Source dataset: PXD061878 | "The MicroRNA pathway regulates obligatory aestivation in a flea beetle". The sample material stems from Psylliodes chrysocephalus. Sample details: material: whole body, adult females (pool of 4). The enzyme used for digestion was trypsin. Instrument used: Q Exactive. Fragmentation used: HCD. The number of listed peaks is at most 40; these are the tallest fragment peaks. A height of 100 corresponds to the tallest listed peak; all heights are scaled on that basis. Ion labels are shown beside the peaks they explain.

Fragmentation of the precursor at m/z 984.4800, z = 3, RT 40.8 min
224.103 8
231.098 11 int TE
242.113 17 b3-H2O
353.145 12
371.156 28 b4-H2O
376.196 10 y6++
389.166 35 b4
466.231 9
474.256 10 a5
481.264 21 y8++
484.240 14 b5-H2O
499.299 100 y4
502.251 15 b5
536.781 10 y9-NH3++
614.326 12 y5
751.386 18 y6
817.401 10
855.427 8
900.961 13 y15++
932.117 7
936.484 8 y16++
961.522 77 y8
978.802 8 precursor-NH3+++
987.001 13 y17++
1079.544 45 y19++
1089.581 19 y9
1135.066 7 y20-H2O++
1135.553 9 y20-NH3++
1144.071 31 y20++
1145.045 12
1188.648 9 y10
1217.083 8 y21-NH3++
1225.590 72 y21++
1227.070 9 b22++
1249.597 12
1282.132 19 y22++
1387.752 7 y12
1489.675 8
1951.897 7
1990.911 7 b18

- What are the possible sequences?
  GTTEIYEGQTAHFEAQVQPIHDPNLR [high, 99%]

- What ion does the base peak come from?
  At m/z 499.299: y4, corresponding to the last 4 residues (PNLR), charge 1+.

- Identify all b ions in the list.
  b4, b5, b18 and b22.

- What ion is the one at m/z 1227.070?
  m/z 1227.070 corresponds to b22++, i.e. the first 22 residues (GTTEIYEGQTAHFEAQVQPIHD), charge 2+.

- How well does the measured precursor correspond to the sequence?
  The theoretical m/z is 984.4809, which gives an error of -0.9 ppm.